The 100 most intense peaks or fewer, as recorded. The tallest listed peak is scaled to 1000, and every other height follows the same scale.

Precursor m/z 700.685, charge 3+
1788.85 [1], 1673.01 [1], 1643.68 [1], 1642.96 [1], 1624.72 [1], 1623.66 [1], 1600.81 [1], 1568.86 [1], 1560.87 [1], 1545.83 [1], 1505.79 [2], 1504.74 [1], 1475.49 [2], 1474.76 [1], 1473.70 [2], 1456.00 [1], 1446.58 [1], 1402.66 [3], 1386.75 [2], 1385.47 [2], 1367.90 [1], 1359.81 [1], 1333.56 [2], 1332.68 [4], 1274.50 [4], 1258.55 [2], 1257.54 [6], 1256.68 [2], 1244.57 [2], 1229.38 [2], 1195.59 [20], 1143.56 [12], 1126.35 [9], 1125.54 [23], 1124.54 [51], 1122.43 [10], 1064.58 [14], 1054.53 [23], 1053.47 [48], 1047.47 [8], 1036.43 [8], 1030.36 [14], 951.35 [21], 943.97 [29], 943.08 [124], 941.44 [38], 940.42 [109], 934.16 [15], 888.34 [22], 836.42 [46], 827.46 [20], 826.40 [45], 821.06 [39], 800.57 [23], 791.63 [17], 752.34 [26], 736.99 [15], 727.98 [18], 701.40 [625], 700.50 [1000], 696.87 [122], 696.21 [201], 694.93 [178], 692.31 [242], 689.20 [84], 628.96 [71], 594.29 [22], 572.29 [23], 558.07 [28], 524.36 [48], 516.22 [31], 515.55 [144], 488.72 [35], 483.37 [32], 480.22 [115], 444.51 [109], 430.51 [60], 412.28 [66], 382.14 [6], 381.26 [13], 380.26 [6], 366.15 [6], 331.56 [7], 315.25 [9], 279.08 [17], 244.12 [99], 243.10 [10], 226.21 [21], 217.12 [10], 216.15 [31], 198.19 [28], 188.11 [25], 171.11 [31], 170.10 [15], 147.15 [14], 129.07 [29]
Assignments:
y1	147.15
y2	244.12
y3	315.25
y4	412.28
y5	483.37
y8	826.40
y9	940.42
y10	1053.47
y11	1124.54
y12	1195.59
y13	1332.68
y15++	752.34
y16++	821.06
y18++	943.08
b2	216.15
b9++	488.72
b10	1047.47
b10++	524.36
b13	1402.66
y1-H2O	129.07
y2-H2O	226.21
y6-NH3	594.29
y10-NH3	1036.43
y18-H2O++	934.16
b8-NH3	888.34
b10-NH3	1030.36
b11-NH3	1143.56
b12-NH3	1257.54
b15-H2O++	800.57
a2	188.11
b9-H2O++ or b9-NH3++	480.22
b10-H2O++ or b10-NH3++	515.55
precursor-H2O+++	694.93
y8 isotope	827.46
y9 isotope	941.44
y10 isotope	1054.53
y11 isotope	1125.54
b12-NH3 isotope	1258.55
y13 isotope	1333.56
Possible peptides:
1. QSPFHGNHAAINQSQAPAPK	firm
Mods: none | Elemental formula: C91H138N30O28 | From protein: Protein FAM117B (Fam117b, Q3U3E2) | Residues whose order the peaks leave open: Q1-S2, P3-F4, G6-N7, S14-Q15

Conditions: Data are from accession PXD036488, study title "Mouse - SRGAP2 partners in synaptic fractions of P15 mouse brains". Species of origin: Mus musculus. The sample: strain: Swiss; material: brain synaptic membrane fraction; time: postnatal day 15; extract: co-immunoprecipitation, on-bead tryptic digest. enzyme=trypsin. How were the spectra acquired? On Orbitrap Fusion, using HCD. MS2 resolution: low (0.5 m/z tolerance).